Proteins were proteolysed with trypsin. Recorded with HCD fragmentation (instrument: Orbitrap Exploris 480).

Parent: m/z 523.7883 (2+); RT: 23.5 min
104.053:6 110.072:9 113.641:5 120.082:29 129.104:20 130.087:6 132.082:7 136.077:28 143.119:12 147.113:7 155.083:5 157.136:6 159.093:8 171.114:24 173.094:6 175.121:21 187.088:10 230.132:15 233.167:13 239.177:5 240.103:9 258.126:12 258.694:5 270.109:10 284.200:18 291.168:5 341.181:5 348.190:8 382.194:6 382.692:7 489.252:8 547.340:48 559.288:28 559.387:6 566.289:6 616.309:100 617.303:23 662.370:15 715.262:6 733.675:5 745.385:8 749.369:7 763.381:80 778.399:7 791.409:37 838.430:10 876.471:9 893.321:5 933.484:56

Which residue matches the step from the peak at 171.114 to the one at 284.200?
The gap comes to 113.086. The residue that fits is leucine or isoleucine (L/I), residue mass 113.084.

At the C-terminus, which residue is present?
K, lysine.

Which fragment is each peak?
- imm(F), 120.082
- y1-18, 129.104
- y1-17, 130.087
- a2, 143.119
- y1, 147.113
- internal GP, 155.083
- b2, 171.114
- b3, 284.200
- y3, 291.168
- y4, 348.190
- y8^2, 382.194
- y6, 559.288
- y7, 616.309
- y8, 763.381
- y9, 876.471
- y10, 933.484

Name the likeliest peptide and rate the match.
IGLFGPNGSGK
Certainty: high, 99%
Not ruled out: none close

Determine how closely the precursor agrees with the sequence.
Taking 523.7851 as the calculated m/z, the error equals +6.1 ppm.

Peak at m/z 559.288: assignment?
Identity of m/z 559.288: y6 - the last 6 residues (PNGSGK), charge 1+.

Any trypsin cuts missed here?
Zero.